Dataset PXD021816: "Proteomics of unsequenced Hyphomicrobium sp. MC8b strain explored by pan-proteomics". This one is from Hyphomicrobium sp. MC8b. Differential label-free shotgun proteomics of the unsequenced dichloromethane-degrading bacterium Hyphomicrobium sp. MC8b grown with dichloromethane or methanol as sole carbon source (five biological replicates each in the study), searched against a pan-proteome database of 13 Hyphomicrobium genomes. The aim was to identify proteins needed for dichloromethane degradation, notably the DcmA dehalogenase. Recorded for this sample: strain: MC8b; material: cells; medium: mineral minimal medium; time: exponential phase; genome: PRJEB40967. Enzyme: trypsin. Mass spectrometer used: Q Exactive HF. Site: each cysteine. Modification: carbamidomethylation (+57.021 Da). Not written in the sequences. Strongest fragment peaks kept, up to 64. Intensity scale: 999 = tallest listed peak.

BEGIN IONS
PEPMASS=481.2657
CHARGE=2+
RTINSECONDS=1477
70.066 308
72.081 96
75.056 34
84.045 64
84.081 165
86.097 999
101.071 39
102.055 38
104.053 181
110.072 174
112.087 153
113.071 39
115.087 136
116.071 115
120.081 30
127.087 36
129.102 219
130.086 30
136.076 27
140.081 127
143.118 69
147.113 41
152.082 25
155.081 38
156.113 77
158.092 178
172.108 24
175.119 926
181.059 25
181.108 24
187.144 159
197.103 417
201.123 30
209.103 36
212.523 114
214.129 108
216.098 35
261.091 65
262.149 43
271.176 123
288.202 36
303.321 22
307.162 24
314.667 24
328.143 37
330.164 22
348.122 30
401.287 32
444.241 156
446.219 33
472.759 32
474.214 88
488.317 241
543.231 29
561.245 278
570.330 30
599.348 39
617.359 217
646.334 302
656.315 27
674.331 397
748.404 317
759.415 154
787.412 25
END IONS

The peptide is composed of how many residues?
Residue count: 8.

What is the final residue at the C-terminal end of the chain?
Arginine (R).

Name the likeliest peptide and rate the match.
GRMESLIR [99%]

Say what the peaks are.
immonium E-H2O (84.05); immonium L/I (86.10); immonium E (102.06); immonium M (104.05); immonium R-NH3 (112.09); y1-NH3 (158.09); y1 (175.12); b2-NH3 (197.10); int(SL) (201.12); b2 (214.13); int(ME) (261.09); y2-NH3 (271.18); y2 (288.20); b3-NH3 (328.14); int(ESL) (330.16); int(MES) (348.12); y3 (401.29); y7-NH3 2+ (444.24); a4 (446.22); precursor-NH3 2+ (472.76); b4 (474.21); y4 (488.32); b5-H2O (543.23); b5 (561.25); y5-H2O (599.35); y5 (617.36); a6 (646.33); b6-H2O (656.32); b6 (674.33); y6 (748.40); a7 (759.42); b7 (787.41)

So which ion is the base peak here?
The peak at m/z 86.097 belongs to immonium L/I, i.e. the immonium ion of leucine or isoleucine.

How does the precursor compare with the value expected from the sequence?
The deviation from the calculated m/z of 481.2660 is -0.7 ppm.